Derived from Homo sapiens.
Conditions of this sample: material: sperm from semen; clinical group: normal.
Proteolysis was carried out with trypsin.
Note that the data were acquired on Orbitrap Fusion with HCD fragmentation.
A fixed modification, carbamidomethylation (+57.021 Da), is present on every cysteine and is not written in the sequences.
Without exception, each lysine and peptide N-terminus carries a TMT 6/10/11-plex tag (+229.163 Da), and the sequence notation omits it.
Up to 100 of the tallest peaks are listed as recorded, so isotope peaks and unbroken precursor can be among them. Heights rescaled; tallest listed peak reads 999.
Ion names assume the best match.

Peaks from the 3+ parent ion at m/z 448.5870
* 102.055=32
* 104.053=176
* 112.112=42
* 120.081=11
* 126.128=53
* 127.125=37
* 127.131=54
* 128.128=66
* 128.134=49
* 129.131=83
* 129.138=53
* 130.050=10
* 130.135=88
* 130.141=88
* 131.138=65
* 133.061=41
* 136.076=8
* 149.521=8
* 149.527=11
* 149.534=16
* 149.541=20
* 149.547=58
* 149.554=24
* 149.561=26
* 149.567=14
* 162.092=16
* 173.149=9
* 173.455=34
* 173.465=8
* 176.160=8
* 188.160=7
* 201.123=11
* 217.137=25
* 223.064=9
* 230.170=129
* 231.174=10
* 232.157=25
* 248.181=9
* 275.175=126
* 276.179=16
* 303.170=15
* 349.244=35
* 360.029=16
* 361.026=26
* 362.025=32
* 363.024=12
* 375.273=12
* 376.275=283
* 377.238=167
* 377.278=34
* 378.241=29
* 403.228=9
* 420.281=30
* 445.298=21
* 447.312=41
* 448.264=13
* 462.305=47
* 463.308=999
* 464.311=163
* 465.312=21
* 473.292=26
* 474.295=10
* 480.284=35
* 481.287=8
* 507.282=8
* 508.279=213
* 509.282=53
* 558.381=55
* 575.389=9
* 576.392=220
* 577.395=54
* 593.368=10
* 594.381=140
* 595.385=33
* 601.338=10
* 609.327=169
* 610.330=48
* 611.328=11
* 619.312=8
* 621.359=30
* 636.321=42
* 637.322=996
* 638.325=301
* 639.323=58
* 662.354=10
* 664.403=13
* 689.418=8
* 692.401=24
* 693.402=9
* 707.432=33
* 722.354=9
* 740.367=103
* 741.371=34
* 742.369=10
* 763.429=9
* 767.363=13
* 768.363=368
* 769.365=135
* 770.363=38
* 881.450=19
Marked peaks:
- immonium E, 102.055
- immonium M, 104.053
- immonium F, 120.081
- reporter, 126.128
- reporter, 127.125
- reporter, 127.131
- reporter, 128.128
- reporter, 128.134
- reporter, 129.131
- reporter, 129.138
- reporter, 130.135
- reporter, 130.141
- reporter, 131.138
- int(LS), 201.123
- intact tag, 230.170
- intact tag isotope, 231.174
- y2 2+, 232.157
- a1, 349.244
- y1, 376.275
- b1, 377.238
- y1 isotope, 377.278
- b1 isotope, 378.241
- y2-H2O, 445.298
- y2, 463.308
- y2 isotope, 464.311
- y2 2nd isotope, 465.312
- a2, 480.284
- a2 isotope, 481.287
- b2, 508.279
- b2 isotope, 509.282
- y3-H2O, 558.381
- y3, 576.392
- y3 isotope, 577.395
- a3, 609.327
- a3 isotope, 610.330
- a3 2nd isotope, 611.328
- b3-H2O, 619.312
- b3, 637.322
- b3 isotope, 638.325
- b3 2nd isotope, 639.323
- y4-H2O, 689.418
- y4, 707.432
- a4, 740.367
- a4 isotope, 741.371
- a4 2nd isotope, 742.369
- b4, 768.363
- b4 isotope, 769.365
- b4 2nd isotope, 770.363
- b5, 881.450
ID: FMEMLSK
Reliability: very high
Precursor mass error: -0.2 ppm | Explained intensity: 83% | Bonds covered: 6 of 6 | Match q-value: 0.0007 | Source protein: AP-1 complex subunit beta-1 (AP1B1, Q10567) | Residues: 266-272 | Neutral mass: 1342.739 Da | Order taken from the database: none